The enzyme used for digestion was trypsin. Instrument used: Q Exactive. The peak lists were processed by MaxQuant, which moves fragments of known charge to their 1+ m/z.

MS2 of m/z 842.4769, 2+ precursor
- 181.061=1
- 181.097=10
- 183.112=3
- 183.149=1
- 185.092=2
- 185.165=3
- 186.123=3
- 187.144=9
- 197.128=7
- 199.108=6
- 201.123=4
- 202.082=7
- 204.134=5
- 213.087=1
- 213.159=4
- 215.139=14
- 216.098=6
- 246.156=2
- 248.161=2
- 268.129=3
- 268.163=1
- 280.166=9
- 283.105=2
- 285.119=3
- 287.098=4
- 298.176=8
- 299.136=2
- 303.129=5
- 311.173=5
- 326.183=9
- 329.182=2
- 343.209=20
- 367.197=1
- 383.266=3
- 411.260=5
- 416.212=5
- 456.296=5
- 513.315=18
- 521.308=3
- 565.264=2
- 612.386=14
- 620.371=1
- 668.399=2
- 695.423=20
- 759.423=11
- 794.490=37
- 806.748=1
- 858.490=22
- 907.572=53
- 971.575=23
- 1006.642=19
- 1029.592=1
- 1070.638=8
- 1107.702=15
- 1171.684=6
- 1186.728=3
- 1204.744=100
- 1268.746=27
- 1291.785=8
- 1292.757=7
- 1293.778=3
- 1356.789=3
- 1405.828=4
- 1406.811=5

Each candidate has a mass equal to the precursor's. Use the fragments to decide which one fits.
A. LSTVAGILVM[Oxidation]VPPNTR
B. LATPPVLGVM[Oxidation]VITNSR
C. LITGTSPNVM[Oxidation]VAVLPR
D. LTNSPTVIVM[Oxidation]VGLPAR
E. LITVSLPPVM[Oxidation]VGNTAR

Answer: D
b and y ions that find a matching peak: 1 for A, 0 for B, 0 for C, 14 for D and 1 for E.

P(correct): 0.99
Matched peaks:
  187.144 a(2)
  197.128 b(2)-H2O
  215.139 b(2)
  246.156 y(2)
  268.163 internal GLP
  280.166 internal PTV-H2O
  285.119 internal TNS-H2O
  298.176 internal PTV
  299.136 internal NSP
  303.129 internal TNS
  311.173 b(3)-H2O
  326.183 y(3)-NH3
  329.182 b(3)
  343.209 y(3)
  411.260 internal PTVI
  416.212 b(4)
  456.296 y(4)
  513.315 y(5)
  612.386 y(6)
  695.423 y(7)-CH4SO
  759.423 y(7)
  794.490 y(8)-CH4SO
  858.490 y(8)
  907.572 y(9)-CH4SO
  971.575 y(9)
  1006.642 y(10)-CH4SO
  1070.638 y(10)
  1171.684 y(11)
  1204.744 y(12)-CH4SO
  1268.746 y(12)